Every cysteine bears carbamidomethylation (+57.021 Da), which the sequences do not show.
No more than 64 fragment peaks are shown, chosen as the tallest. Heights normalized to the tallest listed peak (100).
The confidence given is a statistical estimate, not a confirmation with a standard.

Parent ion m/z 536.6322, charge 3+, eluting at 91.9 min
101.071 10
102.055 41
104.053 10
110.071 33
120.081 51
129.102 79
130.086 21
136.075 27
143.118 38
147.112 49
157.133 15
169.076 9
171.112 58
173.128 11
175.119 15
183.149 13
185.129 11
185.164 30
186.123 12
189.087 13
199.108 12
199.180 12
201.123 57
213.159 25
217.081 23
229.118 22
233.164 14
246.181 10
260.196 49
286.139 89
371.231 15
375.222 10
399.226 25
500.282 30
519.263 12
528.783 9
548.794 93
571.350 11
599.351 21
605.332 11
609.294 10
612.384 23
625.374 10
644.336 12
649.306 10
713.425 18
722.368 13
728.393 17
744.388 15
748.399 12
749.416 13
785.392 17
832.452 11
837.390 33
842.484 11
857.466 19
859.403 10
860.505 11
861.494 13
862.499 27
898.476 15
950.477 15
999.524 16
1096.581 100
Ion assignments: y1 147.112, y2 260.196, y3 375.222, y5 625.374, y6 785.392, y7 898.476, y8 999.524, y9 1096.581, y9^2 548.794, y10^2 605.332, b2 171.112, b4 399.226, y1-H2O 129.102, y1-NH3 130.086, a2 143.118, a4 371.231, GID internal 286.139, PTLCHI internal 722.368, H immonium 110.071
Putative peptide: IGIDIPTLCHIDLK
Estimated probability: 0.99
Also possible: none
Mods: only the fixed ones | Error: -0.3 ppm | Precursor neutral mass: 1606.875 Da | Order not fixed by the main ion series: I1-G2, I3-D4, H10-I11

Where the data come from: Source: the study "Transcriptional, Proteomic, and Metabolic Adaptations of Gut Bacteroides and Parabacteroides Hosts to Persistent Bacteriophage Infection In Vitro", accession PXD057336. Proteins were cut into peptides with trypsin. MS instrument: Orbitrap Exploris 480 | fragmentation: HCD.